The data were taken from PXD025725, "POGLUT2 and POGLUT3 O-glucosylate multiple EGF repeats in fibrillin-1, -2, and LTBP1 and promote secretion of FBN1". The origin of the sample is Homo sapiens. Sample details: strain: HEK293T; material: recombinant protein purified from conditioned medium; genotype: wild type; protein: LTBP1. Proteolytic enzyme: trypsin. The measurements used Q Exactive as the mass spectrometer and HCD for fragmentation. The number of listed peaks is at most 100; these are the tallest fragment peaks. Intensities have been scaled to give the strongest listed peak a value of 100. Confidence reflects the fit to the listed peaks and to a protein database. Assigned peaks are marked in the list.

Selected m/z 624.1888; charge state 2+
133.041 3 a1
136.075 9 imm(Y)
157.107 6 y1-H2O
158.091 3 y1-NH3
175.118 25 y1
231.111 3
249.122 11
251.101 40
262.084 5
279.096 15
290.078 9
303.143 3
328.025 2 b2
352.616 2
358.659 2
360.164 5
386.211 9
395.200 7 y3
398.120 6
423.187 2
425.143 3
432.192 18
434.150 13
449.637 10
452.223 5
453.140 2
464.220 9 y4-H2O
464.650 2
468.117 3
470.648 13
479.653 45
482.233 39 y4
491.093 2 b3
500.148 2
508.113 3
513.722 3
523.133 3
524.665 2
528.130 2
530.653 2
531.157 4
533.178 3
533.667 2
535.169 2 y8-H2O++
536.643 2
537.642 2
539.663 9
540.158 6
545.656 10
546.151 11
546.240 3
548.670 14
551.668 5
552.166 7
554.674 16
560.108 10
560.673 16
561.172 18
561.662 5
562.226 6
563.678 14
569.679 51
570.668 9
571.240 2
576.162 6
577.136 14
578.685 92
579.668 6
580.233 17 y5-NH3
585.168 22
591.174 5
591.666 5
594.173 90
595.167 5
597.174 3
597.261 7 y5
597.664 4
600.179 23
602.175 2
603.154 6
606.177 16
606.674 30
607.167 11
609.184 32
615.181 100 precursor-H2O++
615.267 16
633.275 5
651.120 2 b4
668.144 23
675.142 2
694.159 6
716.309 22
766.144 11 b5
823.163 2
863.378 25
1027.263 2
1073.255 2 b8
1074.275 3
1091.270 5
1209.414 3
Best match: C[Carbamidomethyl]EYC[Carbamidomethyl]DSGYR and a calcium ion in place of two protons (+37.947 Da), position not fixed by the fragments (moderate, 65%); none of these (very low, 35%)